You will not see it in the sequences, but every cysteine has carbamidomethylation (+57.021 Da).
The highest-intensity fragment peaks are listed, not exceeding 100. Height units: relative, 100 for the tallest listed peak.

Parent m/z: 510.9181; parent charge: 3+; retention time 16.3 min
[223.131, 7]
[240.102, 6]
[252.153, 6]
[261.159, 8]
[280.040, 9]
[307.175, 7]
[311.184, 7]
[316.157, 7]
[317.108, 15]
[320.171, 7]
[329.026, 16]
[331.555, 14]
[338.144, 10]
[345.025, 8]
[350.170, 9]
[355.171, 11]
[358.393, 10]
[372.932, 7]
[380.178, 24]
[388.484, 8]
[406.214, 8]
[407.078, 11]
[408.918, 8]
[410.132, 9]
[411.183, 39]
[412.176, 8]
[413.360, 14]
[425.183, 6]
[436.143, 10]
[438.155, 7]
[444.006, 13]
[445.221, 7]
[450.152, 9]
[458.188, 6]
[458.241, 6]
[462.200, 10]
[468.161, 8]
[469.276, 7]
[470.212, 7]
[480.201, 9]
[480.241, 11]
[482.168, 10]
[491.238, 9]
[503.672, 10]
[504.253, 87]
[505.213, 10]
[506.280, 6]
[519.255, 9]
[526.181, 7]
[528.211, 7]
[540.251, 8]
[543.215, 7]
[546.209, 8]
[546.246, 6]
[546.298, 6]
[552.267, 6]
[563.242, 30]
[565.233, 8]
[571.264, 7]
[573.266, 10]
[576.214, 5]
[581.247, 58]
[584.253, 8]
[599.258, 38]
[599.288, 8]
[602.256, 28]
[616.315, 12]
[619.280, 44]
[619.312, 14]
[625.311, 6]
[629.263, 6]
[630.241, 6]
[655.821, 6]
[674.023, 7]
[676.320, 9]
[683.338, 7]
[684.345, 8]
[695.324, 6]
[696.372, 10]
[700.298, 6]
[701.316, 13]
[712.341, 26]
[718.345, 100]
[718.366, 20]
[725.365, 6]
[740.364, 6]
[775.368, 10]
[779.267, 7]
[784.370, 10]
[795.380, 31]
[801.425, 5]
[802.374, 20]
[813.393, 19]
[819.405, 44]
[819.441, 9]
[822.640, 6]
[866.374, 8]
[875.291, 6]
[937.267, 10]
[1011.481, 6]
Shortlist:
#1 LHCSTLTVDNSQR (99%)
Mods: only the fixed ones
Elemental formula: C61H103N21O23S
Calculated mass: 1529.7256 Da
Matched intensity: 46%
Order taken from the database: L1-C3, S4-T5, S11-R13
Fragment annotation: 317.108: internal DNS; 411.183: b3; 462.200: internal CSTL; 480.201: b4-H2O; 504.253: y4; 552.267: y10-NH3(2+); 571.264: b10(2+); 581.247: b5-H2O; 599.258: b5; 602.256: y5-NH3; 619.280: y5; 684.345: a6; 701.316: y6-NH3; 712.341: b6; 718.345: y6; 795.380: b7-H2O; 802.374: y7-NH3; 813.393: b7; 819.405: y7

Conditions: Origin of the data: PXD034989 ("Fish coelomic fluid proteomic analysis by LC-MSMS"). Cleavage enzyme: trypsin. Instrument: timsTOF Pro.